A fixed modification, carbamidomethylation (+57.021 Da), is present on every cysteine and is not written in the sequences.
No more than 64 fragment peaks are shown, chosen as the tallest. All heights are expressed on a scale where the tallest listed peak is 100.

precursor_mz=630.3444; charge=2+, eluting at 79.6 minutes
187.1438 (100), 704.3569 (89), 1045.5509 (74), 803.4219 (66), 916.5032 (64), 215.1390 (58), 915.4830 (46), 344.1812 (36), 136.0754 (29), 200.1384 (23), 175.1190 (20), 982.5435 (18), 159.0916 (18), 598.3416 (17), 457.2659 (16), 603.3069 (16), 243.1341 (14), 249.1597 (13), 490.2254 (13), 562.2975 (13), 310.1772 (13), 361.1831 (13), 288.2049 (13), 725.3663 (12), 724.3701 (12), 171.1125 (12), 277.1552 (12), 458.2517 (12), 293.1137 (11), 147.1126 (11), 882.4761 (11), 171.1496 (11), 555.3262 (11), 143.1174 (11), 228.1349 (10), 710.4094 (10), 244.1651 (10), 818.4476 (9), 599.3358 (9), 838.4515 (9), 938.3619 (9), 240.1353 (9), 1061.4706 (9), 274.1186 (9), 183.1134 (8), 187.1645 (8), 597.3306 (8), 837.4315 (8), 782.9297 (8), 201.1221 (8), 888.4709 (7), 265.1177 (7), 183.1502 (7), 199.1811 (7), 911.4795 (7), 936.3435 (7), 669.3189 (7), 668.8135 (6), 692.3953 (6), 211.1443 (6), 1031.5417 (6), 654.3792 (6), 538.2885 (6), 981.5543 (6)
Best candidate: TLELVTIEGER
Match confidence: 0.99
Modifications: none
Formula: C54H94N14O20
Calculated mass: 1258.6769 Da
Precursor error: -2.1 ppm
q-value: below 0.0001
Neutral mass: 1258.674 Da
Ion assignments: y(1)+ 175.1190, y(3)+ 361.1831, y(4)+ 490.2254, y(5)+ 603.3069, y(6)+ 704.3569, y(7)+ 803.4219, y(8)+ 916.5032, y(9)+ 1045.5509, b(2)+ 215.1390, b(3)+ 344.1812, b(4)+ 457.2659, a(2)+ 187.1438, internal VT-H2O 183.1134, internal VT 201.1221, internal LE 243.1341

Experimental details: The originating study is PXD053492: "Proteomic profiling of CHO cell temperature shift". The origin of the sample is Cricetulus griseus. Experimental condition: strain: CHO-K1 (monoclonal antibody producing); material: cells; medium: SFM-II; treatment: 37 °C (no shift). For digestion, trypsin was used. Data were collected with HCD fragmentation on Orbitrap Eclipse.